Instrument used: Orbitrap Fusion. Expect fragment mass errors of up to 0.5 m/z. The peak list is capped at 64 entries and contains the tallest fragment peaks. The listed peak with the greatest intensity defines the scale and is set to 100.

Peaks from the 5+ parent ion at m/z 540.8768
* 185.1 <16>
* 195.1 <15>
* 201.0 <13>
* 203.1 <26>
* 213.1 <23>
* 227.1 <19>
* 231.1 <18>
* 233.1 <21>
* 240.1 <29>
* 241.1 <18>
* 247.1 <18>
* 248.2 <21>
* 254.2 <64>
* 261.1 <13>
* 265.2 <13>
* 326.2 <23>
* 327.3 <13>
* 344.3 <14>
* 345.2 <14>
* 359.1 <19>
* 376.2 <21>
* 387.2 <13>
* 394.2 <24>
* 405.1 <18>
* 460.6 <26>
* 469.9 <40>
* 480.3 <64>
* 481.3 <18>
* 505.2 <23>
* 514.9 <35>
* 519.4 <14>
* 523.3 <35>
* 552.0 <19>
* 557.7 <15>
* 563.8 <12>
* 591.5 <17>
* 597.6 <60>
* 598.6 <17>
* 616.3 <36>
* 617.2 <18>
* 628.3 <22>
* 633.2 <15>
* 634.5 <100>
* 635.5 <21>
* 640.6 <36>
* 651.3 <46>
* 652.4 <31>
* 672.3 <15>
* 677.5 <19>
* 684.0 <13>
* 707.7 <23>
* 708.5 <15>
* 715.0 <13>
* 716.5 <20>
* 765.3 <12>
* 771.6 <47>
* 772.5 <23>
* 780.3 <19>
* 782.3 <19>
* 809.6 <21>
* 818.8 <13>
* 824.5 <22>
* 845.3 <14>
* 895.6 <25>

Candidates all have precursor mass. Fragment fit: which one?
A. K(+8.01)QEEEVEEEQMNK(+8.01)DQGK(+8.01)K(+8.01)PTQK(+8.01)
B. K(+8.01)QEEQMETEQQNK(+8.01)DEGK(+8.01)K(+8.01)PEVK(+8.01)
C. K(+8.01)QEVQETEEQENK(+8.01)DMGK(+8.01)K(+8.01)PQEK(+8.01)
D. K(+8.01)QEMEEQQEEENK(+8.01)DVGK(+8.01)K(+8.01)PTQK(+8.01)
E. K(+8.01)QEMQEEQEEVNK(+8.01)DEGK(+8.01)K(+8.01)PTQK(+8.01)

Option B: K(+8.01)QEEQMETEQQNK(+8.01)DEGK(+8.01)K(+8.01)PEVK(+8.01). Series b and y, matched ions: 13 for A, 24 for B, 8 for C, 9 for D and 12 for E.

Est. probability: 99%
Fragment assignments: b_2-17 (248.2), y_2 (254.2), b_2 (265.2), b_5^2+ (326.2), b_3-18 (376.2), b_3 (394.2), y_8^2+ (469.9), y_4 (480.3), y_4 13C (481.3), b_4 (523.3), y_15^3+ (597.6), y_5 (616.3), y_5 13C (617.2), y_16^3+ (640.6), b_5 (651.3), y_12^2+ (716.5), b_6 (782.3), y_7 (809.6), b_13^2+ (824.5), y_15^2+ (895.6)